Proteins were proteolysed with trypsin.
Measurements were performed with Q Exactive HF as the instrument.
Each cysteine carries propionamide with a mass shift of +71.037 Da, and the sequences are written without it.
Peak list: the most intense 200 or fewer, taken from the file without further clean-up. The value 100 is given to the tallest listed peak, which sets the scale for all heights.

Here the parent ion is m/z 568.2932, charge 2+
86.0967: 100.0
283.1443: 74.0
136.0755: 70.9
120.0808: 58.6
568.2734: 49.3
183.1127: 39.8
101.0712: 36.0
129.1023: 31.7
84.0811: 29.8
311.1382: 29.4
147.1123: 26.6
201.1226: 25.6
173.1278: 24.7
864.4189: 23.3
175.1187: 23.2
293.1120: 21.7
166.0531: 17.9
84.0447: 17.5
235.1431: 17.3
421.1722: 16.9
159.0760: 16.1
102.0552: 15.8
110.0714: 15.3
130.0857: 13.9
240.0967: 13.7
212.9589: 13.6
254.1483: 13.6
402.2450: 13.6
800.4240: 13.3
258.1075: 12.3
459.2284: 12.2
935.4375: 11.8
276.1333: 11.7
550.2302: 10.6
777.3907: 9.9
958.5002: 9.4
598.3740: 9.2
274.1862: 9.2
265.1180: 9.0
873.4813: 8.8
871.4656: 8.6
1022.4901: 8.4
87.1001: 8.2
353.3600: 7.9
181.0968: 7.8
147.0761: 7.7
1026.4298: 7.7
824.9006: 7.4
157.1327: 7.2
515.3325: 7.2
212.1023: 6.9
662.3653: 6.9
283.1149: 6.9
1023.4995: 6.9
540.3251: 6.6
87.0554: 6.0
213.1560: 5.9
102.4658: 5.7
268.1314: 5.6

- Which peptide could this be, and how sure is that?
  LSASDM[+15.9949]LQVR (0.99)

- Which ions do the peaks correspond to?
  86.0967 L/I immonium, 183.1127 b2-H2O, 101.0712 Q immonium, 201.1226 b2, 173.1278 a2, 864.4189 y7, 175.1187 y1, 84.0447 Q-NH3 immonium, 254.1483 b3-H2O, 402.2450 y3, 800.4240 y7-CH4SO, 459.2284 y8-H2O^2, 777.3907 y6, 274.1862 y2, 871.4656 y8-CH4SO, 1022.4901 y9, 87.1001 L/I immonium iso1, 515.3325 y4, 662.3653 y5, 1023.4995 y9 iso1

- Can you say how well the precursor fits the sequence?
  Computed m/z 568.2924, giving +1.4 ppm error.